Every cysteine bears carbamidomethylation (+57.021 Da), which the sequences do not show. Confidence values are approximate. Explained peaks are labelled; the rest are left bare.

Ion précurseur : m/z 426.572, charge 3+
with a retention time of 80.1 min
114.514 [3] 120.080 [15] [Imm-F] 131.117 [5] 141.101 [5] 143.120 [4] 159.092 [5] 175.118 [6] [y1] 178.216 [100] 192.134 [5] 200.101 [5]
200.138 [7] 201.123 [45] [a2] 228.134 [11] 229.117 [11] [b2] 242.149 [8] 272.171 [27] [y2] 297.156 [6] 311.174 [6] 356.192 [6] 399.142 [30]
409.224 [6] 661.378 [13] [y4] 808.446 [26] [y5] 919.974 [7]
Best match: DLLQFFK(gg)PR
Posterior probability: 0.99
Alternatives: -
Mods: a diglycine remnant of ubiquitin on K7; Bond coverage: 5 of 8; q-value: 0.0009; Protein: Ubiquitin carboxyl-terminal hydrolase 7 (USP7, Q93009); Protein positions: 863-871; Order not shown by the fragments: D1-L2, L3-Q4, F6-K7

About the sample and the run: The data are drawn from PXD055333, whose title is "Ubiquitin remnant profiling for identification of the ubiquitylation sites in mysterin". Organism of origin: Homo sapiens. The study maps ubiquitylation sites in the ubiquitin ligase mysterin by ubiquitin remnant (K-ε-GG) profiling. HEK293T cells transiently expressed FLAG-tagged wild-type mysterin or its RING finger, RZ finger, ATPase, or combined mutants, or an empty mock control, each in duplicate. The sample: strain: HEK293T; material: cells; genotype: mysterin RING finger mutant (H4014N) overexpression; extract: K-ε-GG ubiquitin remnant peptide enrichment. Proteins were digested with trypsin. Instrument: Orbitrap Fusion Lumos (fragmentation by HCD).